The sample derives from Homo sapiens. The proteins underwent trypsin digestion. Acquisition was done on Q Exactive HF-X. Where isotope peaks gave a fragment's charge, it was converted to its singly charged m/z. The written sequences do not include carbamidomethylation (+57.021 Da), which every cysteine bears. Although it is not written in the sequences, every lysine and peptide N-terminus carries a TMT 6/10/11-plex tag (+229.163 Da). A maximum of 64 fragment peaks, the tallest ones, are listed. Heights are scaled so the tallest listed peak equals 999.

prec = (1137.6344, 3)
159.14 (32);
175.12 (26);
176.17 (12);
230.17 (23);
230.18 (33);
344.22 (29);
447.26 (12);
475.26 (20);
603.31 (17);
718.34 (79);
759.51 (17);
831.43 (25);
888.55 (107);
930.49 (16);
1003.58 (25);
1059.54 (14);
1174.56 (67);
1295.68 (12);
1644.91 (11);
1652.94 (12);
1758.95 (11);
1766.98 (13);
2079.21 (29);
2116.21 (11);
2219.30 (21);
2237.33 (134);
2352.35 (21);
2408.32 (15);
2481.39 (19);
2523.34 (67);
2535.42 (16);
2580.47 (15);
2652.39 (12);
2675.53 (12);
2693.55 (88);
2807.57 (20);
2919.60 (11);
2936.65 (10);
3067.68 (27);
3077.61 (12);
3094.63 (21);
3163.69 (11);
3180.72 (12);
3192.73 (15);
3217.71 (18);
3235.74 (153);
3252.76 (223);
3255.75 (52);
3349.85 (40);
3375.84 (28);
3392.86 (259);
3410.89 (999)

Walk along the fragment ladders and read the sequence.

Precursor record: m/z 1137.6344 | charge 3+ | neutral mass 3409.881 Da.

y series, C-terminal residue first, counted from water plus a proton (19.018):
y1 175.12: +156.10 = R
y(n) 759.51: +584.39 = residues left unassigned
y(n) 888.55: +129.04 = E
y(n) 1003.58: +115.03 = D
y(n) 1295.68: +292.10 = a gap (could be E + Y, in either order)
y(n) 1652.94: +357.26 = K(+229.16)
y(n) 1766.98: +114.04 = N
y(n) 2237.33: +470.35 = a gap (could be K(+229.16) + L/I, in either order)
y(n) 2352.35: +115.02 = D
y(n) 2481.39: +129.04 = E
y(n) 2580.47: +99.08 = V
y(n) 2693.55: +113.08 = L/I
y(n) 2936.65: +243.10 = a gap (could be D + Q, or E + N, or G + W, in either order)
y(n) 3067.68: +131.03 = M
Final y -> MH+: 343.21 = N with the terminal +229.16

From the N-terminus, the b series, with one proton (1.007) as its origin:
b1 344.22: +343.21 = N with the terminal +229.16
b2 475.26: +131.04 = M
b3 603.31: +128.05 = Q
b4 718.34: +115.03 = D
b5 831.43: +113.09 = L/I
b6 930.49: +99.06 = V
b7 1059.54: +129.05 = E
b8 1174.56: +115.02 = D
b10 1644.91: +470.35 = a gap (could be K(+229.16) + L/I, in either order)
b11 1758.95: +114.04 = N
b12 2116.21: +357.26 = K(+229.16)
b14 2408.32: +292.11 = a gap (could be E + Y, in either order)
b15 2523.34: +115.02 = D
b16 2652.39: +129.05 = E

Partial sequence: NMQDLVED[470.35]NK[292.11]DE[584.39]R. Read L as L or I.

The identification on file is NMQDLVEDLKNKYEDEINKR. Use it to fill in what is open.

Gap 470.35 -> LK(+229.16) (470.342)
Gap 292.11 -> YE (292.106)
Gap 584.39 -> INK(+229.16) (584.385)
The whole peptide comes to 3409.869 Da, against 3409.881 measured.

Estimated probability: 0.99
Marked peaks: 3410.89 -> precursor; 2237.33 -> y12; 888.55 -> y5; 2693.55 -> y16; 718.34 -> b4; 2523.34 -> b15; 1174.56 -> b8; 344.22 -> b1; 3067.68 -> y19; 175.12 -> y1; 1003.58 -> y6; 831.43 -> b5; 230.17 -> whole tag; 2219.30 -> y12-H2O; 2352.35 -> y13; 475.26 -> b2; 2481.39 -> y14; 759.51 -> y4; 603.31 -> b3; 930.49 -> b6; 2580.47 -> y15; 2408.32 -> b14; 1059.54 -> b7; 1766.98 -> y10; 1295.68 -> y8; 2652.39 -> b16; 2675.53 -> y16-H2O; 1652.94 -> y9; 447.26 -> a2; 1644.91 -> b10; 2116.21 -> b12; 2919.60 -> y18-NH3; 1758.95 -> b11; 2936.65 -> y18